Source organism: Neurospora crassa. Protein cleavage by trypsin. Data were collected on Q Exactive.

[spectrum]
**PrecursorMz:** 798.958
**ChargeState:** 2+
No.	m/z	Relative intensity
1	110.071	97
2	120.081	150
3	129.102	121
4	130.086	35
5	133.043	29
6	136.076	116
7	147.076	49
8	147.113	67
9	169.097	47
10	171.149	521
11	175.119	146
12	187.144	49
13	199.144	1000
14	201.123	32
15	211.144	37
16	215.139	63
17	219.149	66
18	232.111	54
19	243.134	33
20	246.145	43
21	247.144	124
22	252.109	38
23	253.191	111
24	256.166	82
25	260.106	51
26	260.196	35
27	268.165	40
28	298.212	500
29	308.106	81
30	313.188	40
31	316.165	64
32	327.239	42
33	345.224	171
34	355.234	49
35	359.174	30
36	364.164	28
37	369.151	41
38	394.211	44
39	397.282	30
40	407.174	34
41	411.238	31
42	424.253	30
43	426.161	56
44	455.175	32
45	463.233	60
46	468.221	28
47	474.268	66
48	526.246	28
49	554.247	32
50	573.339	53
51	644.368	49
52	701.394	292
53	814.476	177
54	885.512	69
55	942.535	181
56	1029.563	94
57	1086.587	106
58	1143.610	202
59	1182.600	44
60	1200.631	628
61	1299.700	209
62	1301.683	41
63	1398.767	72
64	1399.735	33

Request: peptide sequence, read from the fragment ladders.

From precursor m/z 798.958 and charge 2+, the neutral mass comes to 1595.901 Da.

From a start of water plus a proton (19.018), the y ions read from the C-terminal end:
y1 175.119: +156.101 = R
y3 345.224: +170.105 = a gap (could be A + V, or G + L/I, in either order)
y4 474.268: +129.044 = E
y5 573.339: +99.071 = V
y6 644.368: +71.029 = A
y7 701.394: +57.026 = G
y8 814.476: +113.082 = L/I
y9 885.512: +71.036 = A
y10 942.535: +57.023 = G
y11 1029.563: +87.028 = S
y12 1086.587: +57.024 = G
y13 1143.610: +57.023 = G
y14 1200.631: +57.021 = G
y15 1299.700: +99.069 = V
y16 1398.767: +99.067 = V
Step from the last y ion to MH+: 198.14 = a gap consistent with V + V

Reading the b ions from the N-terminus, with a proton (1.007) as the start:
b2 199.144: +198.137 = a gap consistent with V + V
b3 298.212: +99.068 = V
b4 397.282: +99.070 = V

Result: [198.137]VVGGGSGALGAVE[170.105]R, incomplete where a mass is shown. Any L could be I.

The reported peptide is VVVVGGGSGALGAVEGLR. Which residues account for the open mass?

Gap 198.137 -> VV (198.137)
Gap 170.105 -> GL (170.106)
Peptide mass: 1595.900 Da (calculated).

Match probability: 0.99
Ion assignments:
175.119	y1
345.224	y3
474.268	y4
573.339	y5
644.368	y6
701.394	y7
814.476	y8
885.512	y9
942.535	y10
1029.563	y11
1086.587	y12
1143.610	y13
1200.631	y14
1299.700	y15
1398.767	y16
199.144	b2
298.212	b3
397.282	b4
171.149	a2
256.166	int(VVG)
313.188	int(VVGG)
355.234	int(VVVG)